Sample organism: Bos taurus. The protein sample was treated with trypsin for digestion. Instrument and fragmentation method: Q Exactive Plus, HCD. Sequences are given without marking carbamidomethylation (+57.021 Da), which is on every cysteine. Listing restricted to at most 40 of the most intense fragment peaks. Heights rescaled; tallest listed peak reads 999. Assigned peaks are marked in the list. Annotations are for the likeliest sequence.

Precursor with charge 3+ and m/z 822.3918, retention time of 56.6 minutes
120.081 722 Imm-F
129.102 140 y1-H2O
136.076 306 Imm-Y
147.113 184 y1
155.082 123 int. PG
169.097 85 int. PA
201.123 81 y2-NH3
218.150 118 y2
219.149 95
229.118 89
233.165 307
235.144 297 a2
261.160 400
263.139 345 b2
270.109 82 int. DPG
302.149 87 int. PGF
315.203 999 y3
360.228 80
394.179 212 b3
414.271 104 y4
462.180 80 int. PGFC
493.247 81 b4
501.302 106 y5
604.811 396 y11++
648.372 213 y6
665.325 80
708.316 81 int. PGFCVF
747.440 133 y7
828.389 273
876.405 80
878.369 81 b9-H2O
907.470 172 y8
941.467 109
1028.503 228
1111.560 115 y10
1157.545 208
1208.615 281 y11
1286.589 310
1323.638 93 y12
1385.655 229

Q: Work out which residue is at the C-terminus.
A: Lysine [K].

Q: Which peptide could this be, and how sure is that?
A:
1. YVMVSGDGSFVDPGFCVFSVPAK | 0.99

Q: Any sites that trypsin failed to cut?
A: There are none.

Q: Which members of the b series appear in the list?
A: b2, b3 and b4.

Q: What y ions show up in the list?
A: y1, y2, y3, y4, y5, y6, y7, y8, y10, y11 and y12.